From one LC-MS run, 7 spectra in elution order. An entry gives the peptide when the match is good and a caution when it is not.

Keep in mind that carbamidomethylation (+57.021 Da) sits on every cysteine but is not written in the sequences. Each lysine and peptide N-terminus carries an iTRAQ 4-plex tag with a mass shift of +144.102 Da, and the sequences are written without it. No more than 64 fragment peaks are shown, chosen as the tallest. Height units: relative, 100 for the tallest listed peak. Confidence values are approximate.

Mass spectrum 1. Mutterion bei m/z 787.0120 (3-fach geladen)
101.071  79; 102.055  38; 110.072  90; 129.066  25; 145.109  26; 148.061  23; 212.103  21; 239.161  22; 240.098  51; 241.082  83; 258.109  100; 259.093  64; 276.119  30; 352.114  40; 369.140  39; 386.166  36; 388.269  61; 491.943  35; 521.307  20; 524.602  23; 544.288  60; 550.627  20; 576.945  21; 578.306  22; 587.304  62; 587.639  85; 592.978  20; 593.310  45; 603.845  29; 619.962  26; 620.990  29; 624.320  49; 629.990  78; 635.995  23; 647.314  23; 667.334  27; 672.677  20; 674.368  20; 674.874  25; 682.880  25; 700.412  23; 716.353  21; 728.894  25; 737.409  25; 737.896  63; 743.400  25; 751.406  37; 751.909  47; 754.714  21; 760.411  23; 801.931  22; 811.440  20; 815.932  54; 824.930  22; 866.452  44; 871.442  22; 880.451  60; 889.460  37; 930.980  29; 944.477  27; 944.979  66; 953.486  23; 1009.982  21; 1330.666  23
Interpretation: S(ph)QVVRS(ph)RTPSASHEEQQE, 0.10 / S(ph)QVVRSRTPSAS(ph)HEEQQE, 0.10 / S(ph)QVVRSRT(ph)PSASHEEQQE, 0.10 / SQVVRSRT(ph)PSAS(ph)HEEQQE, 0.05
Fragment assignments for the leading candidate: {"y1": 148.061, "y2": 276.119, "y2-H2O": 258.109, "y2-NH3": 259.093, "y3-H2O": 386.166, "Q immonium": 101.071, "E immonium": 102.055, "H immonium": 110.072, "tag ion": 145.109}

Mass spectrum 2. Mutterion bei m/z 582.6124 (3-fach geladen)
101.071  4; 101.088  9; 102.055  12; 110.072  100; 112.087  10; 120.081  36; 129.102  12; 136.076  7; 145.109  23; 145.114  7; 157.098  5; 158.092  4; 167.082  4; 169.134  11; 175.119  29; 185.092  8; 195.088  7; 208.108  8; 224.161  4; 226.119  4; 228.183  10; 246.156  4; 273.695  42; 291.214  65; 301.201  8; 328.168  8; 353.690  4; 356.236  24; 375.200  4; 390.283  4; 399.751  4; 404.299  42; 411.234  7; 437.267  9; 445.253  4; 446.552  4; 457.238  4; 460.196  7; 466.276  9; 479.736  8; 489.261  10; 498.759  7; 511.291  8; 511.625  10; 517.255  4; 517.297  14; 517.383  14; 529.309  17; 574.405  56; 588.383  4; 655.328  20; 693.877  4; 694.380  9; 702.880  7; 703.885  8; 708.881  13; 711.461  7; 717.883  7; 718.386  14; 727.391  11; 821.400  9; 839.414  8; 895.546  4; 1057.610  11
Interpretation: S(ph)RESS(ph)PSHGLLK, 0.45 / S(ph)RES(ph)SPSHGLLK, 0.30 / SRES(ph)S(ph)PSHGLLK, 0.20
Fragment assignments for the leading candidate: {"y1": 291.214, "y2": 404.299, "y3": 517.383, "y4": 574.405, "y5": 711.461, "y5++": 356.236, "y6++": 399.751, "y7": 895.546, "E immonium": 102.055, "H immonium": 110.072, "R-NH3 immonium": 112.087, "tag ion": 145.109}

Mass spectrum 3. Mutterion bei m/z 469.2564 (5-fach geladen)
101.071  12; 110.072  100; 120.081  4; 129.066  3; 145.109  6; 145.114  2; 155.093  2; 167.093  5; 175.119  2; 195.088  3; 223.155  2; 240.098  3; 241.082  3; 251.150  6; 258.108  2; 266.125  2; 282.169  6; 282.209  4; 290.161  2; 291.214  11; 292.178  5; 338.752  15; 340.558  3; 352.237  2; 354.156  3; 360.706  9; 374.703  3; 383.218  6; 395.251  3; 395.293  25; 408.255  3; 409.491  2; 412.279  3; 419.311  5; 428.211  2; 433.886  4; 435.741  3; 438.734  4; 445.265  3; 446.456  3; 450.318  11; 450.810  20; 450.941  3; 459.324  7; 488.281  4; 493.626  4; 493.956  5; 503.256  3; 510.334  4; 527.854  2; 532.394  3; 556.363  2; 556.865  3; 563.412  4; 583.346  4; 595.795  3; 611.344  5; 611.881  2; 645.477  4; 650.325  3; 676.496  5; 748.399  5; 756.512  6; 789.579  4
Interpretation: HIS(ph)FHQEQGHQLLKK, 0.99
PTMs: phosphorylation on S3
Calculated mass: 2341.2422 Da
Order not fixed by the main ion series: S3-Q8
Fragment assignments: {"y1": 291.214, "y2": 563.412, "y2++": 282.209, "y3": 676.496, "y3++": 338.752, "y4": 789.579, "y4++": 395.293, "y5++": 459.324, "y6++": 527.854, "y6+++": 352.237, "y7++": 556.363, "b1": 282.169, "b2": 395.251, "y5-NH3++": 450.810, "y8-NH3++": 611.881, "b4-H3PO4": 611.344, "b5-H3PO4": 748.399, "b5-H3PO4++": 374.703, "b6-H3PO4++": 438.734, "b7-H3PO4++": 503.256, "b9-H3PO4++": 595.795, "int GH-CO": 167.093, "int GH": 195.088, "int QE-H2O": 240.098, "int QE": 258.108, "int HQ": 266.125, "Q immonium": 101.071, "H immonium": 110.072, "F immonium": 120.081, "tag ion": 145.109, "y7++ isotope": 556.865}

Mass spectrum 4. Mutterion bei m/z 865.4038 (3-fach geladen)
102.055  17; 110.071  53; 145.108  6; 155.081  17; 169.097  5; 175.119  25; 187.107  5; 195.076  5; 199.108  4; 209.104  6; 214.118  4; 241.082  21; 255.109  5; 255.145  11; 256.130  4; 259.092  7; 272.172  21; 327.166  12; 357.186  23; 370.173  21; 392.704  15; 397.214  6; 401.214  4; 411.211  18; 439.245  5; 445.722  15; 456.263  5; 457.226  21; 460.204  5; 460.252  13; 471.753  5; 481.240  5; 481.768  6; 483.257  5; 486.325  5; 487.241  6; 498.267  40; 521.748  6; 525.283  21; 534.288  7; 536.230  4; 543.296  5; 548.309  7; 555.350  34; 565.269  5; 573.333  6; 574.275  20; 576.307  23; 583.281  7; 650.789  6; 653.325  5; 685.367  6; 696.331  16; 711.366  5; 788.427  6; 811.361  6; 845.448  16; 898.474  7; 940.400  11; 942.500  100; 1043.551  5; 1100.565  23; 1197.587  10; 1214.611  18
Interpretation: S(ph)KS(ph)PASTSSVNGTPGSQLSTPR, 0.90
PTMs: phosphorylation on S1 and phosphorylation on S3
Calculated mass: 2593.2030 Da
Order not fixed by the main ion series: S1-A5, S6-V10, S16-Q17, S19-T20
Fragment assignments: {"y1": 175.119, "y2": 272.172, "y4": 460.252, "y5": 573.333, "y7": 788.427, "y8": 845.448, "y9": 942.500, "y9++": 471.753, "y10": 1043.551, "y11": 1100.565, "y12": 1214.611, "b5++": 460.204, "y2-NH3": 255.145, "y12-NH3": 1197.587, "b2-H3PO4": 486.325, "b3-H3PO4": 653.325, "b3-H3PO4++": 327.166, "b5-H3PO4++": 411.211, "int PAS": 256.130, "int NGTP": 370.173, "int PGSQL": 483.257, "tag ion": 145.108}

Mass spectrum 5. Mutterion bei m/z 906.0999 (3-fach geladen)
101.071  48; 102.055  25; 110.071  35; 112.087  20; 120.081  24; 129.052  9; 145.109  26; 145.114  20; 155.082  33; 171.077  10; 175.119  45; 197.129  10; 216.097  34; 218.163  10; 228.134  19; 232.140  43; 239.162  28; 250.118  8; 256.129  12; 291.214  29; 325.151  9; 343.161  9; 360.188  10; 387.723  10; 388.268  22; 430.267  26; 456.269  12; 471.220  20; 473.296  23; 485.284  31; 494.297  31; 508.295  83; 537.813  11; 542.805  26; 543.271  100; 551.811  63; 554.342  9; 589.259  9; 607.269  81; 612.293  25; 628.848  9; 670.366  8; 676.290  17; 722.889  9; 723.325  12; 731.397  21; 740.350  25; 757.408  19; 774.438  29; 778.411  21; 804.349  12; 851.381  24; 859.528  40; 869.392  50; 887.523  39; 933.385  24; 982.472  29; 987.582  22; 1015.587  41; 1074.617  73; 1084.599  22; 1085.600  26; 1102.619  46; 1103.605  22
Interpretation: TARPFGIQSPGTSQIEQS(ph)PMM(ox)GR, 0.60 / TARPFGIQSPGTSQIEQS(ph)PM(ox)MGR, 0.40
Fragment assignments for the leading candidate: {"y1": 175.119, "y2": 232.140, "y5": 607.269, "b3": 473.296, "b6": 774.438, "b6++": 387.723, "b7": 887.523, "b8": 1015.587, "b8++": 508.295, "b9": 1102.619, "b9++": 551.811, "b11++": 628.848, "b13++": 722.889, "y5-CH4SO": 543.271, "y6-H3PO4": 676.290, "y7-H3PO4": 804.349, "y8-H3PO4": 933.385, "b3-NH3": 456.269, "b6-NH3": 757.408, "b9-H2O": 1084.599, "b9-H2O++": 542.805, "b12-H2O++": 670.366, "b14-NH3++": 778.411, "a1": 218.163, "a7": 859.528, "a8": 987.582, "a9": 1074.617, "int PG": 155.082, "int QS": 216.097, "int PGT": 256.129, "int SPGT": 343.161, "int PGTSQ": 471.220, "Q immonium": 101.071, "E immonium": 102.055, "R-NH3 immonium": 112.087, "F immonium": 120.081, "tag ion": 145.109, "b9-H2O isotope": 1085.600}

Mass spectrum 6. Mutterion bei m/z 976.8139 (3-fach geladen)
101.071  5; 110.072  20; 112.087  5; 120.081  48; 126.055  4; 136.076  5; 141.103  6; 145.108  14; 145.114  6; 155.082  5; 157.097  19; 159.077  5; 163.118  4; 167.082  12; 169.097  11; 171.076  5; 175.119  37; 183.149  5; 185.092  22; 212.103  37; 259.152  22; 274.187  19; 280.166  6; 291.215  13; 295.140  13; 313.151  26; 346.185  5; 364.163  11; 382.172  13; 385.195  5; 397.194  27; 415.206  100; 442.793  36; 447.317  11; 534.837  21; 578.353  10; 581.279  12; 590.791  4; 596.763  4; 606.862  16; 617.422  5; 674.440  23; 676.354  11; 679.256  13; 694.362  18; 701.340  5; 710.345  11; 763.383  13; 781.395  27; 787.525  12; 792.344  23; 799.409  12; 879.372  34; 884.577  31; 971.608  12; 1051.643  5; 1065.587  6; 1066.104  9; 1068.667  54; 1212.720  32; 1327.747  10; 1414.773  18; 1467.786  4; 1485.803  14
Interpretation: NSS(ph)PSISPNTSFASDGSPSPLGGIKR, 0.98
PTMs: phosphorylation on S3
Calculated mass: 2927.4270 Da
Order not fixed by the main ion series: S3-F12, G23-I24
Fragment assignments: {"y1": 175.119, "y2": 447.317, "y4": 617.422, "y5": 674.440, "y6": 787.525, "y7": 884.577, "y7++": 442.793, "y8": 971.608, "y9": 1068.667, "y9++": 534.837, "y10++": 578.353, "y11": 1212.720, "y11++": 606.862, "y12": 1327.747, "y13": 1414.773, "y14": 1485.803, "b1": 259.152, "b2": 346.185, "y9-NH3": 1051.643, "b3-H3PO4": 415.206, "b5-H2O": 679.256, "b6-H2O": 792.344, "b7-H3PO4": 799.409, "b7-H2O": 879.372, "int PS-CO": 157.097, "int AS": 159.077, "int PS-H2O": 167.082, "int PS": 185.092, "int PN": 212.103, "int PNT-H2O": 295.140, "int PNT": 313.151, "R-NH3 immonium": 112.087, "F immonium": 120.081, "tag ion": 145.108}

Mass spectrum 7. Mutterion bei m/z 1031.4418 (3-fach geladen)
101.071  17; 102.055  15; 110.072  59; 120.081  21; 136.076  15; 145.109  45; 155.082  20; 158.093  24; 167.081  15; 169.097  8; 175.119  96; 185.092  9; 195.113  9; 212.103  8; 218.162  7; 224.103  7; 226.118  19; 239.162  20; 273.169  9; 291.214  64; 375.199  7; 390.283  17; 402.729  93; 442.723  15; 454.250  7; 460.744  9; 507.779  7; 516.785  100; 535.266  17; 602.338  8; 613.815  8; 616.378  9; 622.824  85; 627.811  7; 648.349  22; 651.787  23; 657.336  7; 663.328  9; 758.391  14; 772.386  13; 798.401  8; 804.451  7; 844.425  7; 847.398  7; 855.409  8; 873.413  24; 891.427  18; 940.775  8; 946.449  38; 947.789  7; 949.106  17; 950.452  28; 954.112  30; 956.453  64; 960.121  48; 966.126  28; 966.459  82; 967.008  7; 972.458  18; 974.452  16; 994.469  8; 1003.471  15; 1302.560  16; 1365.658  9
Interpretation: TEARSS(ph)DEENGPPSS(ph)PDLDRIAASMR, 0.55 / TEARS(ph)SDEENGPPSS(ph)PDLDRIAASMR, 0.20 / TEARSSDEENGPPS(ph)S(ph)PDLDRIAASMR, 0.10
Fragment assignments for the leading candidate: {"y1": 175.119, "y5": 535.266, "y6": 648.349, "y7": 804.451, "y7++": 402.729, "y9++": 516.785, "y11++": 622.824, "b2": 375.199, "b4": 602.338, "y1-NH3": 158.093, "y4-NH3++": 224.103, "y9-H2O++": 507.779, "y11-H2O++": 613.815, "y12-H3PO4++": 657.336, "b6-H3PO4": 758.391, "b7-H3PO4": 873.413, "b11-H3PO4": 1302.560, "b11-H3PO4++": 651.787, "a1": 218.162, "E immonium": 102.055, "tag ion": 145.109}

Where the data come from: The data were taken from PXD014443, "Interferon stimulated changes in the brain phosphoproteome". The sample analysed here came from Mus musculus. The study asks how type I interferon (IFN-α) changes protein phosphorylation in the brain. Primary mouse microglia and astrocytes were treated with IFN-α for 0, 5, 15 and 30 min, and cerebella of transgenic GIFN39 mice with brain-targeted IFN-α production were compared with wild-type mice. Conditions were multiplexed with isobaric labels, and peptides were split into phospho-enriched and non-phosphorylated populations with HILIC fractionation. Recorded for this sample: material: primary astrocytes; extract: singly phosphorylated peptides; fraction: 2. Protease: trypsin. Measurements were performed with Q Exactive as the instrument.